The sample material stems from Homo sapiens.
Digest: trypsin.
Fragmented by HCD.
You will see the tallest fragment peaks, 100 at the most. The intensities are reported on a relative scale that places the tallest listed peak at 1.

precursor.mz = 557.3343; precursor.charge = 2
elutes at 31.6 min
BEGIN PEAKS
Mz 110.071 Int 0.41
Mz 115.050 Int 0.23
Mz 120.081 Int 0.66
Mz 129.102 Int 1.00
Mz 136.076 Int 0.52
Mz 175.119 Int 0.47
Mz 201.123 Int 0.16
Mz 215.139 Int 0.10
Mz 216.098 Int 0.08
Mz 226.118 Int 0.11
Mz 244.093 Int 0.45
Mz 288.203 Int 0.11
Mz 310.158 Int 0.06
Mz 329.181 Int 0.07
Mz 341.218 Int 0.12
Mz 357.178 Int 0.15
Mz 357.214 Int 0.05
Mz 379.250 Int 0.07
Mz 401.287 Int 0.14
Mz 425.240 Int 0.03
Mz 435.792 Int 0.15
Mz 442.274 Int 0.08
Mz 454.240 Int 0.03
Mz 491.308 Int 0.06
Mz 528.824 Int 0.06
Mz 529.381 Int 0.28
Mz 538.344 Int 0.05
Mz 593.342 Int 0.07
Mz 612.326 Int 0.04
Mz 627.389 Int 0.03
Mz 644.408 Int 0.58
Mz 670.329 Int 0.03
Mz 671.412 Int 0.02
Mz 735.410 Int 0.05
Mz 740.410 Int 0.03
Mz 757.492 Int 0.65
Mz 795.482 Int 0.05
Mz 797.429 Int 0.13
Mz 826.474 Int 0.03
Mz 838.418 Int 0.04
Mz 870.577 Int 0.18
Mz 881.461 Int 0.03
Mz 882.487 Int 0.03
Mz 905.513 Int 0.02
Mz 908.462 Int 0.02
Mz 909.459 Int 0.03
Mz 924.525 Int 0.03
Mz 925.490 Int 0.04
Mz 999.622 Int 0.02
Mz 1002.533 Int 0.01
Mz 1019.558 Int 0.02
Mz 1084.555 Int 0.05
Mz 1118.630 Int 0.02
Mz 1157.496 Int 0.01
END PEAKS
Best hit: GGELLDKILR, probability 99%
PTMs: none; Chemical formula: C49H88N14O15; Precursor mass error: -1.2 ppm; Intensity explained: 48%; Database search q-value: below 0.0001
Fragment matches: 115.050 is b2, 175.119 is y1, 216.098 is a3, 244.093 is b3, 288.203 is y2, 329.181 is a4, 357.178 is b4, 357.214 is internal LDK, 379.250 is y6²⁺, 401.287 is y3, 435.792 is y7²⁺, 491.308 is y8-H2O²⁺, 528.824 is y9²⁺, 529.381 is y4, 644.408 is y5, 757.492 is y6, 826.474 is b8, 870.577 is y7, 999.622 is y8